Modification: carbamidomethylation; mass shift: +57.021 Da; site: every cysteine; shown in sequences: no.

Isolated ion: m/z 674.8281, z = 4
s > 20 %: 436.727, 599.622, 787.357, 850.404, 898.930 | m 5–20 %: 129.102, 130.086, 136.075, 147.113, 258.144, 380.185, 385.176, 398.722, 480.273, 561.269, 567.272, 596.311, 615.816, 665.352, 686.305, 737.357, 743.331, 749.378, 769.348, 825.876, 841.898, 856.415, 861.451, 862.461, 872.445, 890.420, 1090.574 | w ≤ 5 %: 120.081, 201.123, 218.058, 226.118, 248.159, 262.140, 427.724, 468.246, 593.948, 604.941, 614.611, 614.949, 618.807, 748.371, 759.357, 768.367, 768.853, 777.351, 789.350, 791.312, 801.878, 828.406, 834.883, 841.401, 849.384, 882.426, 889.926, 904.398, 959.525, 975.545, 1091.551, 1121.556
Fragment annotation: y1 (147.11), y2 (262.14), y7 (791.31), y8 (904.40), y12++ (737.36), y13++ (801.88), y14++ (850.40), y14+++ (567.27), y15++ (898.93), y15+++ (599.62), b6 (686.31), b7 (787.36), y1-H2O (129.10), y1-NH3 (130.09), y14-H2O++ (841.40), y14-NH3++ (841.90), y15-H2O++ (889.93), y15-NH3++ (890.42), b7-H2O (769.35), b7-H2O++ (385.18), b8-H2O (882.43), a7 (759.36), Imm-Y (136.08)
Top hit: LGERDDTIPPEYRHLLDDNGQDK
Est. probability: 99%
Could also be: none found
Modified residues: none
Theoretical neutral mass: 2695.2838 Da
Share of listed intensity explained: 60%
Measured neutral mass: 2695.283 Da

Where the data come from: Sample species: Homo sapiens. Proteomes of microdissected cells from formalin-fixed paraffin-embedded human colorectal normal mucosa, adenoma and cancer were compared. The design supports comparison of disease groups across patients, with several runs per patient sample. Conditions of this sample: material: colorectal tissue, microdissected cells (FFPE); clinical group: normal mucosa. Digestion enzyme: trypsin. The fragments were produced by HCD.